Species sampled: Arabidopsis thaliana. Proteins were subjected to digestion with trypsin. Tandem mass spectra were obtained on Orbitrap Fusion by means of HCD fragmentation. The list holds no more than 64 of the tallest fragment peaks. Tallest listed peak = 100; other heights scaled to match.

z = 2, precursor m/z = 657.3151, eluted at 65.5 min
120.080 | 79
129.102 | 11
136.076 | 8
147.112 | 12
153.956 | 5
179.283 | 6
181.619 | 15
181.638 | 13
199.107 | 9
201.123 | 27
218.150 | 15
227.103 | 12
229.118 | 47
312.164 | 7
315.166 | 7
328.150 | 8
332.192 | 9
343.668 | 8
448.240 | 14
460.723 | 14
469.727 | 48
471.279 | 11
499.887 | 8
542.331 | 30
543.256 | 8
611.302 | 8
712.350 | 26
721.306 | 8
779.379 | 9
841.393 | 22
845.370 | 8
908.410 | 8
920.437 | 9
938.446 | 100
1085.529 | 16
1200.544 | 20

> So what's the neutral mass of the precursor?
1312.616 Da, where the mass equals 2 times (m/z − 1.00728).

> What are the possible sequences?
IDFPETYTEAK
Reliability: 0.99

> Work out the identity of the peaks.
938.446 -> y8; 120.080 -> immonium F; 469.727 -> y8^2; 229.118 -> b2; 201.123 -> a2; 712.350 -> y6; 841.393 -> y7; 1200.544 -> y10; 218.150 -> y2; 448.240 -> y4; 460.723 -> y8-H2O^2; 147.112 -> y1; 227.103 -> internal PE; 129.102 -> y1-H2O; 199.107 -> internal PE-CO; 920.437 -> y8-H2O; 328.150 -> internal PET; 543.256 -> y9^2; 721.306 -> internal PETYTE; 611.302 -> y5; 136.076 -> immonium Y

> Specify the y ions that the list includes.
y1, y2, y4, y5, y6, y7, y8, y9 and y10.